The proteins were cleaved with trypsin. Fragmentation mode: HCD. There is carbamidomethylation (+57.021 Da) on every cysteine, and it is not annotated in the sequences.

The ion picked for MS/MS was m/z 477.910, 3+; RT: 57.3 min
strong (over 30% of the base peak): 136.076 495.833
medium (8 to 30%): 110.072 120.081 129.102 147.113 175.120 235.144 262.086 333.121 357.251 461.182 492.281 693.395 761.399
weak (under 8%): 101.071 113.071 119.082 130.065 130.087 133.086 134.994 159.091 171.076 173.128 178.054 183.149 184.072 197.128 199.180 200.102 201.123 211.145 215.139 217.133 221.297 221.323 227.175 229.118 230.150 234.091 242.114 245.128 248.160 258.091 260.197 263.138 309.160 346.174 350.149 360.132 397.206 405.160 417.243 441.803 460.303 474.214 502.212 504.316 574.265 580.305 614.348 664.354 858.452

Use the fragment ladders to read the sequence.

The 3+ precursor at m/z 477.910 corresponds to a neutral mass of 1430.708 Da.

The y series goes from the C-terminus, and its starting value is water plus a proton (19.018):
y1 147.113: +128.095 = K
y2 260.197: +113.084 = L/I
y3 357.251: +97.054 = P
y4 504.316: +147.065 = F
y5 664.354: +160.038 = C(+57.02)
y6 761.399: +97.045 = P
y7 858.452: +97.053 = P
Last y ion to MH+: 573.26 = an unread stretch

With a proton (1.007) as the starting point, the b ladder from the N-terminus reads:
b2 262.086: +261.079 = a gap that may be C(+57.02) + T, or M(+15.99) + N (this step gives no order)
b3 333.121: +71.035 = A
b4 461.182: +128.061 = Q
b5 574.265: +113.083 = L/I

That gives <gap 261.079>AQLPPCFPLK; these steps do not settle the rest. Leu and Ile weigh the same, so both are written L.

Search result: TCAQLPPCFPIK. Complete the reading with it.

261.079 Da is TC(+57.02), whose residues add up to 261.078.
The peptide's calculated mass is 1430.705 Da.

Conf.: 0.99
Annotation: 101.07 is Q immonium, 120.08 is F immonium, 129.10 is y1-H2O, 130.09 is y1-NH3, 147.11 is y1, 234.09 is a2, 260.20 is y2, 262.09 is b2, 333.12 is b3, 357.25 is y3, 360.13 is int CAQ, 405.16 is int PCF, 461.18 is b4, 502.21 is int PPCF, 504.32 is y4, 574.27 is b5, 664.35 is y5, 761.40 is y6, 858.45 is y7